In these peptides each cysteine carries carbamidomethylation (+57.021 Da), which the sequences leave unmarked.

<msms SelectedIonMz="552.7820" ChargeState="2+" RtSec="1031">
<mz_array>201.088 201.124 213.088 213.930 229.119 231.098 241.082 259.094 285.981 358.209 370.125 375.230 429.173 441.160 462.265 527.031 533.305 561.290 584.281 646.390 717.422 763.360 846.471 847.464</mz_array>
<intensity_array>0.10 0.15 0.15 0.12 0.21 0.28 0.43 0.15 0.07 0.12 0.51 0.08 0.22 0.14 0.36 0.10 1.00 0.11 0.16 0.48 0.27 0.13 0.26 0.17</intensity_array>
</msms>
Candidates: {"EEEALASK(lac)R": "moderate"}
Precursor neutral mass: 1103.549 Da
Peak annotations: 201.088 (int. EA), 231.098 (a2), 241.082 (b2-H2O), 259.094 (b2), 358.209 (y2-NH3), 370.125 (b3-H2O), 375.230 (y2), 441.160 (b4-H2O), 462.265 (y3), 533.305 (y4), 646.390 (y5), 717.422 (y6), 846.471 (y7)

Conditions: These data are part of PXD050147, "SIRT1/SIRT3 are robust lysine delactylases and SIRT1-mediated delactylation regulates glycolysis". The sample derives from Homo sapiens. The study asks whether the sirtuins SIRT1 and SIRT3 remove lysine lactylation (Kla) and which proteins they target. Proteins from wild-type, SIRT1 knockout and SIRT3 knockout HepG2 cells were digested, and lactylated or acetylated peptides were enriched with pan-specific antibodies and quantified. Conditions of this sample: strain: HepG2; material: cells; health: hepatoblastoma; genotype: wild type; extract: lysine lactylation peptide enrichment (pan anti-Kla). Digestion protease: trypsin. These are HCD spectra acquired on Q Exactive HF.